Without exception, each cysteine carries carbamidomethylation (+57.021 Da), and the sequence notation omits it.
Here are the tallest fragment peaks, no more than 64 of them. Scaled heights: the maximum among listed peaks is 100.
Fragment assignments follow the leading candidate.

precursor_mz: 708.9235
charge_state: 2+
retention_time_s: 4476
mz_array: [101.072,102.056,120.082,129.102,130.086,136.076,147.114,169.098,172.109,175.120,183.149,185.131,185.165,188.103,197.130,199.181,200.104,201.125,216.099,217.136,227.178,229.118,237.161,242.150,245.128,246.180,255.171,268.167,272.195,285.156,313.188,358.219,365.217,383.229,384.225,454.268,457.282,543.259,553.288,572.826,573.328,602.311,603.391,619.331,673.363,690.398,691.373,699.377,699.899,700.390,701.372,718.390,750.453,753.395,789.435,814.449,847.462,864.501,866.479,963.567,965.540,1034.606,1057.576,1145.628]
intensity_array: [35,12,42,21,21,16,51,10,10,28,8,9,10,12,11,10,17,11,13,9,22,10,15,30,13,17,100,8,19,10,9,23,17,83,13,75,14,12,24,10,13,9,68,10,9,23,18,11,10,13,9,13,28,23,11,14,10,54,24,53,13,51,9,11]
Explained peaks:
y1 +K: 147.114
y2 +V: 246.180
y5 +PFL: 603.391
y6 +F: 750.453
y7 +N: 864.501
y8 +V: 963.567
y9 +A: 1034.606
b2 +(fo)-IL: 255.171
b3 +Q: 383.229
b4 +A: 454.268
b7 +VNF: 814.449
y1-H2O: 129.102
y1-NH3: 130.086
y7-NH3: 847.462
y10-NH3: 1145.628
y10-NH3^2: 573.328
b2-H2O: 237.161
b3-H2O: 365.217
a2: 227.178
int QA-CO: 172.109
int QA: 200.104
int FP-CO: 217.136
int LQ: 242.150
int FP: 245.128
int AVN: 285.156
int LQA: 313.188
int PFLV: 457.282
immonium Q: 101.072
immonium F: 120.082
Best candidate: (fo)-ILQAVNFPFLVK
Probability correct: 85%
Theoretical neutral mass: 1415.8177 Da; Precursor mass error: +10.4 ppm; Matched intensity: 66%; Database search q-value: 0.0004; Species: Homo sapiens; Measured neutral mass: 1415.832 Da; Order not fixed by the main ion series: I1-L2, P8-L10

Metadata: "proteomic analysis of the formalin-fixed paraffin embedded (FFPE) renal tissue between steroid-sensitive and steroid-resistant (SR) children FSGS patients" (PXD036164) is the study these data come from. The origin of the sample is Homo sapiens. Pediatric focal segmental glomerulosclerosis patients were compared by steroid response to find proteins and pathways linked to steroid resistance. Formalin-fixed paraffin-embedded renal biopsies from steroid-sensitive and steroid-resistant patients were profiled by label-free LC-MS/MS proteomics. Sample details: material: kidney biopsy, formalin-fixed paraffin-embedded; clinical group: focal segmental glomerulosclerosis (children). Protease for the digest: trypsin. Run on Q Exactive HF, fragmented with HCD.